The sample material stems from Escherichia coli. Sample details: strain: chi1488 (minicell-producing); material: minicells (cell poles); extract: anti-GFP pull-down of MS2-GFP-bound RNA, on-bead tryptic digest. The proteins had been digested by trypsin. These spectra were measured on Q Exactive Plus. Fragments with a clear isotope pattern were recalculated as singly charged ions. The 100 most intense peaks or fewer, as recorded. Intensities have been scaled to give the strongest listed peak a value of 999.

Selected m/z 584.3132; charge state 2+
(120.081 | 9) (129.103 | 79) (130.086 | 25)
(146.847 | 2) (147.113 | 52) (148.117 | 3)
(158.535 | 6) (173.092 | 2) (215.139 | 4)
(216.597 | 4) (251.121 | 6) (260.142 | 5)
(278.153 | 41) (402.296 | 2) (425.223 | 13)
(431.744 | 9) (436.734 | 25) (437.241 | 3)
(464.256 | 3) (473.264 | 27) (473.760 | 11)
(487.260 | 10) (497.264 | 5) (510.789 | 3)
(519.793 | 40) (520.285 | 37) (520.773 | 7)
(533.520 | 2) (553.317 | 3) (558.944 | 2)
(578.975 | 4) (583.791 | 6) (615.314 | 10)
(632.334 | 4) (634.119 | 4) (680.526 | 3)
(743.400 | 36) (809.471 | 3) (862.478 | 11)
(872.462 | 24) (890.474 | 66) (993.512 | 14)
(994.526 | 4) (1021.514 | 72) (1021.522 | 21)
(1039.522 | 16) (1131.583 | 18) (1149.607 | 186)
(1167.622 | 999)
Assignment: ELRSEKFMK
Confidence: high, 99%
Mods: none
Theoretical neutral mass: 1166.6118 Da
Bond coverage: 5 of 8
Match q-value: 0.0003
Neutral mass: 1166.612 Da
Order taken from the database: L2-E5
Labelled peaks: 147.113 (y1+), 278.153 (y2+), 425.223 (y3+), 553.317 (y4+), 519.793 (y8++), 615.314 (b5+), 743.400 (b6+), 890.474 (b7+), 1021.514 (b8+), 129.103 (y1-H2O+), 130.086 (y1-NH3+), 260.142 (y2-H2O+), 510.789 (y8-H2O++), 872.462 (b7-H2O+), 436.734 (b7-H2O++), 215.139 (a2+), 862.478 (a7+), 1167.622 (prec+), 120.081 (immonium F), 148.117 (y1+ M+1)